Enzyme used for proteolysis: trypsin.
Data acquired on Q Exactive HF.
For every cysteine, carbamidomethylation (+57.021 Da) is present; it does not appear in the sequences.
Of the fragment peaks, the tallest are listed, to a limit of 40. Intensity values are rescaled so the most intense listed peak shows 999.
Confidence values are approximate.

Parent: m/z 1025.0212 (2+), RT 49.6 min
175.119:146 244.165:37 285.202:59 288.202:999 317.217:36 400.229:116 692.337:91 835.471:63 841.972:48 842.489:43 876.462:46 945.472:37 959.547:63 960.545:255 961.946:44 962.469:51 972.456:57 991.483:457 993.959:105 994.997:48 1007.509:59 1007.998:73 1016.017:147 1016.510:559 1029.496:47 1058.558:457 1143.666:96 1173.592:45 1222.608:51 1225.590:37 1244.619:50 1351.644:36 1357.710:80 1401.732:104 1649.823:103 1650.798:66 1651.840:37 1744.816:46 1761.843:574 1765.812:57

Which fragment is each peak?
288.20 -> y2; 1761.84 -> b15; 1016.51 -> precursor-NH3²⁺; 991.48 -> b8; 1058.56 -> y9; 1016.02 -> precursor-H2O²⁺; 175.12 -> y1; 400.23 -> b3; 1649.82 -> y14; 692.34 -> b5; 1357.71 -> y12; 285.20 -> b2; 1244.62 -> y11; 1744.82 -> b15-NH3; 876.46 -> b7; 1173.59 -> y10; 945.47 -> y8

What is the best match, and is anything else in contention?
KRDYEIADLNSQVNDLR (prob. 99%)

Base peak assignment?
m/z 288.202 is identified as y2, representing the last 2 residues (LR), charge 1+.

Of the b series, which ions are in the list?
b2, b3, b5, b7, b8 and b15.

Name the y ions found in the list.
y1, y2, y8, y9, y10, y11, y12 and y14.

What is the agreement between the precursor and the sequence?
Using the theoretical m/z of 1025.0216, one obtains an error of -0.4 ppm.